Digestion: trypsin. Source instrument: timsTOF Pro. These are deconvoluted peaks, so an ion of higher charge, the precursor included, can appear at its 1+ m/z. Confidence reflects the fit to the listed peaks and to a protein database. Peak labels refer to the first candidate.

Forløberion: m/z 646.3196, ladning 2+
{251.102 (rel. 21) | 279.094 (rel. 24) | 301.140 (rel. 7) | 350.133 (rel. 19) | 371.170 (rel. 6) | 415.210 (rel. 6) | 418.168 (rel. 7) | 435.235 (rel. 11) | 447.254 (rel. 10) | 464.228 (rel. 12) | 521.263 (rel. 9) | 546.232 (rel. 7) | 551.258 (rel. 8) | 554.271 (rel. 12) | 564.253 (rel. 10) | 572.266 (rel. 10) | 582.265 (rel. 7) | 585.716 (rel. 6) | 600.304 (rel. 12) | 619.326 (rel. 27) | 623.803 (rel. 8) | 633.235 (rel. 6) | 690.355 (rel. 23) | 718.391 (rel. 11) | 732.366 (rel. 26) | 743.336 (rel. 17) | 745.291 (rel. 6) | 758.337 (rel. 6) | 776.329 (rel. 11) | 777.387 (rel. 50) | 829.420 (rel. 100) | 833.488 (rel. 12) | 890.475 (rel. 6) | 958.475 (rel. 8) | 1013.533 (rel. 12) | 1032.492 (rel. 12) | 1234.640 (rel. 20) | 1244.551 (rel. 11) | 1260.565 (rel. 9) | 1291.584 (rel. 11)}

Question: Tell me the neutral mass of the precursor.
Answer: Using (m/z − 1.00728) × 2, the mass is 1290.625 Da.

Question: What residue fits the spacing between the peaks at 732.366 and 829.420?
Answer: The gap equals 97.054 and corresponds to proline (P), which has a residue mass of 97.053.

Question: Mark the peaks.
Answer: 521.263 y(4), 732.366 y(6) +NP, 829.420 y(7) +P, 415.210 y(7)(2+), 1013.533 y(9) +AL, 279.094 b(2) +DY, 350.133 b(3) +A, 600.304 y(5)-H2O, 251.102 a(2), 371.170 internal PSW, 582.265 internal PNPSW

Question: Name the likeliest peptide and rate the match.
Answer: DYALPNPSWTK
Reliability: near certain, 99%

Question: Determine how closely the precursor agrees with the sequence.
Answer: Using the theoretical m/z of 646.3195, one obtains an error of +0.2 ppm.

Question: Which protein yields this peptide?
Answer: Acyl-coenzyme A thioesterase THEM4 (Them4, Q3UUI3), residues 36 to 46.

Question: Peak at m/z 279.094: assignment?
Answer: The ion at m/z 279.094 is b(2), corresponding to the first 2 residues (DY), charge 1+.